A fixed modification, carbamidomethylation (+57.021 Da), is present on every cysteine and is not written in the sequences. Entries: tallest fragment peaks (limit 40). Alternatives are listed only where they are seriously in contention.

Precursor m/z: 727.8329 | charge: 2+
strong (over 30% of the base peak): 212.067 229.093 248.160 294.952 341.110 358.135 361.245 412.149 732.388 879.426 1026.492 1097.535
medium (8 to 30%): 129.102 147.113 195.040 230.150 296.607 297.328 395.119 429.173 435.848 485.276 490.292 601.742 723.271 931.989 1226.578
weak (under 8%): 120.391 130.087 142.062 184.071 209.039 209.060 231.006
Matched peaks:
ion	m/z
b2	229.093
b3	358.135
y8	1026.492
y9	1097.535
y7	879.426
b2-NH3	212.067
y2	248.160
y6	732.388
b4-NH3	412.149
b3-NH3	341.110
y3	361.245
y10	1226.578
y1	147.113
b4	429.173
y1-H2O	129.102
y2-H2O	230.150
b6	723.271
y4	490.292
y1-NH3	130.087
Sequence: NNEAFM(ox)NQEITK, confident, 99%
Mods: oxidation on M6 | Formula: C60H95N17O23S | Precursor mass error: +0.3 ppm | Residues the ladder does not order: N7-Q8

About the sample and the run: In terms of species, the sample is from Homo sapiens. Fragmented by HCD.